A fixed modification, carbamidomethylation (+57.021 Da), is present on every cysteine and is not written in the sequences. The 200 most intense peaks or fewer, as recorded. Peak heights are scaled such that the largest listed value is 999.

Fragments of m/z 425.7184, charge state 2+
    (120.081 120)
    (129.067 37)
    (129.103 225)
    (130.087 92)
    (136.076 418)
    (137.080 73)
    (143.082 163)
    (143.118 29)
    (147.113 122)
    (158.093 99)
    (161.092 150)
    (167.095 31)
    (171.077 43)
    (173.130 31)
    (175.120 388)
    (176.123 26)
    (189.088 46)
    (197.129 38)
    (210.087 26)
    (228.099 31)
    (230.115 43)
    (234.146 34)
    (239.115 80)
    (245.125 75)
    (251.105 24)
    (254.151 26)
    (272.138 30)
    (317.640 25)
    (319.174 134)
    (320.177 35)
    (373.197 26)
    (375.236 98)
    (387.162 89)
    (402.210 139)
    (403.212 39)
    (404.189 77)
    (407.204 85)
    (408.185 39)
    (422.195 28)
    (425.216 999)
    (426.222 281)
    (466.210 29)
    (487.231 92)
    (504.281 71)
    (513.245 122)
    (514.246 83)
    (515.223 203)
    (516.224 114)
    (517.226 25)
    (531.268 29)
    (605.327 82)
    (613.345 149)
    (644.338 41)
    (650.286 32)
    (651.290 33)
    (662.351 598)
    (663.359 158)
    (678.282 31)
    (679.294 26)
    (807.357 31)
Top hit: STGTETVR (very high)
Mods: none | Theoretical neutral mass: 849.4192 Da | Intensity explained: 28% | Backbone bonds with an ion: 5 of 7 | Residues whose order the peaks leave open: S1-T2, T6-V7
Explained peaks: 158.093 is y1-NH3, 161.092 is a2, 171.077 is b2-H2O, 175.120 is y1, 176.123 is y1 isotope, 189.088 is b2, 228.099 is b3-H2O, 373.197 is y7-H2O^2, 375.236 is y3, 504.281 is y4, 605.327 is y5, 644.338 is y6-H2O, 662.351 is y6, 663.359 is y6 isotope

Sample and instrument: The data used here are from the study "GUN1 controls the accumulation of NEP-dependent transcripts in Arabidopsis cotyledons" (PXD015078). Origin (species): Arabidopsis thaliana. The protease used was trypsin. Instrument: Q Exactive.